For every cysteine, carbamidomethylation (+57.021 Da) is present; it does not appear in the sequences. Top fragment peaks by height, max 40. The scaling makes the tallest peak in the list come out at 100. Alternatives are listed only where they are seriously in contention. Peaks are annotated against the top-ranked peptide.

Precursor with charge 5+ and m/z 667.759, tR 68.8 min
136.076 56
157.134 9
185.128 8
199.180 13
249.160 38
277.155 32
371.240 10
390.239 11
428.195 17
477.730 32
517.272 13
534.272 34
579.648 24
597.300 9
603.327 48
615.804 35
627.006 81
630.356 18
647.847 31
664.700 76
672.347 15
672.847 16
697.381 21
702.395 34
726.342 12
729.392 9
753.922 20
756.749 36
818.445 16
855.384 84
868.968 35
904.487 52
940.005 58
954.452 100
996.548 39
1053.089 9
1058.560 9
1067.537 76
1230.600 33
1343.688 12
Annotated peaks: none made
Rank 1: unknown
Observed mass: 3333.759 Da

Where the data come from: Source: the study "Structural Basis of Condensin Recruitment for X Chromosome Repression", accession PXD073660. The sample was sourced from Caenorhabditis elegans. Experimental condition: treatment: BS3 cross-linking; dose: 0.5 mM BS3; extract: in-gel trypsin digest of cross-linked bands. The proteins had been digested by trypsin. Instrument of acquisition: Orbitrap Ascend.